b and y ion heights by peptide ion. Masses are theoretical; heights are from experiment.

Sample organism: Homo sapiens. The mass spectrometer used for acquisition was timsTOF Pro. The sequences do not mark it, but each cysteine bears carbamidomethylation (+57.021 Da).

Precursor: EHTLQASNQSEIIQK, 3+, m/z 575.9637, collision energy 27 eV
267.109	63	b2+
275.171	42	y2+
305.153	46	b5++
315.695	56	y5++
340.672	64	b6++
368.156	100	b3+
384.188	56	b7++
388.255	68	y3+
423.240	42	y7++
441.209	47	b8++
480.261	36	y8++
481.241	87	b4+
501.340	44	y4+
505.239	72	b9++
548.755	5	b10++
609.299	65	b5+
613.276	37	b11++
623.325	37	y11++
630.382	82	y5+
669.818	32	b12++
680.336	29	b6+
717.414	10	y6+
726.360	30	b13++
767.368	57	b7+
845.473	44	y7+
881.411	33	b8+
959.516	45	y8+
1009.470	50	b9+

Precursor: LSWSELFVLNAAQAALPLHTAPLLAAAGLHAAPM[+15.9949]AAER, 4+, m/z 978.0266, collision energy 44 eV
485.232	93	y9++
570.285	100	y11++
603.277	71	b5+
690.324	83	y6+
761.361	70	y7+
838.451	90	y17++
863.430	57	b7+

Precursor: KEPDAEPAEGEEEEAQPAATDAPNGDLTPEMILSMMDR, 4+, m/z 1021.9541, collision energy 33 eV
421.186	62	y3+
552.227	30	y4+
611.785	100	y10++
639.259	44	y5+
662.309	58	y11++
670.304	29	b6+
752.343	55	y6+
870.366	57	b16++
910.423	22	y16++
918.892	69	b17++
989.929	22	b19++
1133.485	48	b22++
1222.563	7	y10+
1282.543	25	b12+
1381.599	48	b27++
1432.123	22	b28++

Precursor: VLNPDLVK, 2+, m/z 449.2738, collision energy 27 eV
213.160	86	b2+
246.181	61	y2+
327.203	61	b3+
359.265	20	y3+
474.292	88	y4+
539.282	60	b5+
571.345	72	y5+
652.366	43	b6+
685.388	100	y6+
798.472	44	y7+